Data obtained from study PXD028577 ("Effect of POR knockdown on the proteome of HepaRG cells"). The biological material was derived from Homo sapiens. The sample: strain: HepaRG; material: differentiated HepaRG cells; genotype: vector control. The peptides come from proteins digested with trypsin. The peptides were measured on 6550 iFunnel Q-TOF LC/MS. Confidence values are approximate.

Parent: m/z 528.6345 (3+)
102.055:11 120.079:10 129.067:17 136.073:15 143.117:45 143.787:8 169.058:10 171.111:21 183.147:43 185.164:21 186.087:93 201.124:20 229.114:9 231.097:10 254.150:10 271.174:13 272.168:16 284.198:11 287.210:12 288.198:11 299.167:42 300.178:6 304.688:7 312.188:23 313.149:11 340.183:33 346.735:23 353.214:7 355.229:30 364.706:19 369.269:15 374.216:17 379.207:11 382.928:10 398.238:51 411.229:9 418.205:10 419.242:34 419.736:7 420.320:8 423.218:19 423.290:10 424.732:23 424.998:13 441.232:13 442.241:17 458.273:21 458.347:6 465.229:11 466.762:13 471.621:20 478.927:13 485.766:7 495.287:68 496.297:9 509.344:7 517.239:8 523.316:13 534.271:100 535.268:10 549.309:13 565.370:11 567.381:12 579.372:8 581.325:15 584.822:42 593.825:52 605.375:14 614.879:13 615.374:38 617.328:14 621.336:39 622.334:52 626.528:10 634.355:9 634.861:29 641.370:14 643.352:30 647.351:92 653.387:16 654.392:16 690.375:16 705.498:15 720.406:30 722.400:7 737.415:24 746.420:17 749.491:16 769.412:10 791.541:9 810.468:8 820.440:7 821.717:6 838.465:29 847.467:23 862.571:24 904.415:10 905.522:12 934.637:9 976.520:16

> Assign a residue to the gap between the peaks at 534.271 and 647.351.
The step is 113.080; leucine or isoleucine (L/I) has residue mass 113.084 and matches it.

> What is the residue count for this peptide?
14 residues in total.

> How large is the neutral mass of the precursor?
Take the m/z, subtract 1.00728, multiply what remains by 3, and you get 1582.882 Da.

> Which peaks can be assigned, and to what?
288.20: y2 +LR
419.24: y3 +M
534.27: y4 +D
647.35: y5 +L
746.42: y6 +V
847.47: y7 +T
593.83: y10(2+) +PLE
186.09: b2 +GQ
299.17: b3 +L
398.24: b4 +V
495.29: b5 +P
737.42: b7 +LE
838.47: b8 +T
517.24: y4-NH3
364.71: y6-H2O(2+)
584.82: y10-H2O(2+)
634.36: y11-H2O(2+)
169.06: b2-NH3
271.17: a3
810.47: a8
201.12: internal TV
231.10: internal ET
340.18: internal PLE
441.23: internal PLET
653.39: internal PLETVL
102.06: imm E

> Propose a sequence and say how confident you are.
GQLVPLETVLDMLR
Reliability: high, 99%
Runners-up: n/a
Apparently also in the isolation window: AVLAPLIALVYSVPR, charge 3, m/z 528.00; its peaks: b2 171.11, y2 272.17, b3 284.20, b4 355.23, y4 458.27, b6 565.37, y5 621.34, b8 749.49, b9 862.57